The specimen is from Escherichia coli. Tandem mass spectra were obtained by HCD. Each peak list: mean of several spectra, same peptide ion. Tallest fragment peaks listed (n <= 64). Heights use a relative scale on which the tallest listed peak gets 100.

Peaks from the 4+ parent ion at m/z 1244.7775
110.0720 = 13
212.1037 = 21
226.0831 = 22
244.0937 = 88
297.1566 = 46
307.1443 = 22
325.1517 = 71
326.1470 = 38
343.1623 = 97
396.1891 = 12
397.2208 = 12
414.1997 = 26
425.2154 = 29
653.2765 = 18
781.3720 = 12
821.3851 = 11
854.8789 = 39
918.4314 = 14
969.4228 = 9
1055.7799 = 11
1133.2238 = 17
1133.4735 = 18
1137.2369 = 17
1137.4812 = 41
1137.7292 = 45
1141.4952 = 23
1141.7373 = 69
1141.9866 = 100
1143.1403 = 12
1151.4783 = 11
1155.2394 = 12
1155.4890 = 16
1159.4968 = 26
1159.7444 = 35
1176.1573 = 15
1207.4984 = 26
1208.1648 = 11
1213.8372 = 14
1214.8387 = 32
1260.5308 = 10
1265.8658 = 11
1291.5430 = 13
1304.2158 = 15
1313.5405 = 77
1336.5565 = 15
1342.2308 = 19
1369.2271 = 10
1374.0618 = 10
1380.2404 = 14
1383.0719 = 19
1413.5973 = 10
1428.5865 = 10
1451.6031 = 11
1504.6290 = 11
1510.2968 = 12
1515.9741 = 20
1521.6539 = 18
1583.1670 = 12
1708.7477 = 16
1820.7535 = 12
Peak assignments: Imm-H (110.0720), int. PN (212.1037), b2-H2O (226.0831), b2 (244.0937), y2 (307.1443), b3-H2O (325.1517), int. PNN (326.1470), b3 (343.1623), b4-H2O (396.1891), b4 (414.1997), int. PNNV (425.2154), y5 (653.2765), y6 (781.3720), b8-NH3 (821.3851), y14^2 (854.8789), y7 (918.4314), y16^2 (969.4228), y28^3 (1055.7799), y9-NH3 (1159.4968), y21^2 (1207.4984), y33^3 (1213.8372), y35^3 (1265.8658), y10 (1291.5430), y23^2 (1313.5405), y38^3 (1380.2404), y42^3 (1521.6539), y28^2 (1583.1670), y14 (1708.7477)
Match: ENVAPNNVDNNGVNTGSDGTMLHPDGSSMNNDGMTKDEEHKNTMC[Carbamidomethyl]K
Confidence: 0.90
Mods: carbamidomethylation on C45
Cleavages seen: 16 of 45
Order taken from the database: E1-N2, P5-V8, D9-N11, G12-V13, N14-D18, G19-H23, P24-D25, G26-N30, N31-D32, G33-K36, D37-E39, N42-M44, C45-K46